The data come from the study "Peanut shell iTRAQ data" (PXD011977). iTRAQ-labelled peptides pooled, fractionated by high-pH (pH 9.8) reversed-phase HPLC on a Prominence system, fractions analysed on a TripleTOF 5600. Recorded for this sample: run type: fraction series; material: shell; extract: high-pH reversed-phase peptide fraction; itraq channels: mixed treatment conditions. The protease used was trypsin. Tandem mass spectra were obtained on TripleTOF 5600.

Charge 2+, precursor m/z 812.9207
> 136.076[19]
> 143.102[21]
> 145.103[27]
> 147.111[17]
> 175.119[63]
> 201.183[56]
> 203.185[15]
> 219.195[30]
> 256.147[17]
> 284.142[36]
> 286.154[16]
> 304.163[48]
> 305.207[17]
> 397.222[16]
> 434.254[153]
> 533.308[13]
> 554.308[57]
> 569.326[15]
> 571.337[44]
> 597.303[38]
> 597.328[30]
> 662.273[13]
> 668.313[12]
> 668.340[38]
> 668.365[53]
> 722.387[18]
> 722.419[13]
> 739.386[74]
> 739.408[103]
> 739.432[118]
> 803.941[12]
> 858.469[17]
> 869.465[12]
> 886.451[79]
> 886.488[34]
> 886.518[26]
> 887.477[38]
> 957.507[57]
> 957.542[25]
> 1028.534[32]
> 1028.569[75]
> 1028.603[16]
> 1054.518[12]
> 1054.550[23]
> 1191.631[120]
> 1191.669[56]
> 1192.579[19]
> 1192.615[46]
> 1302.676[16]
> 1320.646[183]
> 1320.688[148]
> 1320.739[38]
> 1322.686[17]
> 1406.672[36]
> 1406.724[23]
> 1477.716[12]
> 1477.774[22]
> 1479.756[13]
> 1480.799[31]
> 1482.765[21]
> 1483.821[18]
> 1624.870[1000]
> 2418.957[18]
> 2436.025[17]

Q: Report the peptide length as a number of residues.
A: Number of residues: 11.

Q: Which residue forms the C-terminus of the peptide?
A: Arginine (R).

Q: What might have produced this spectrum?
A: [iTRAQ8plex]-EYAAFPAPWLR
How sure: high, 99%

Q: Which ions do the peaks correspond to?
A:
136.08  immonium Y
175.12  y1
397.22  internal PWL
434.25  b1
554.31  y4-NH3
569.33  a2
571.34  y4
597.33  b2
668.37  b3
722.39  y6-NH3
739.39  b4
739.43  y6
803.94  prec-H2O 2+
858.47  a5
869.47  y7-NH3
886.45  b5
886.49  y7
887.48  y7 iso1
957.54  y8
1028.57  y9
1054.55  b7
1191.63  y10
1192.62  y10 iso1
1624.87  prec

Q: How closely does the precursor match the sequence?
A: -27.5 ppm, based on a calculated m/z of 812.9431.

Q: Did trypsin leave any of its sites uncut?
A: No missed sites.

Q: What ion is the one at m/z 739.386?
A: Assignment for m/z 739.386: b4, i.e. the first 4 residues (EYAA), charge 1+.

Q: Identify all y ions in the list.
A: y1, y4, y6, y7, y8, y9 and y10.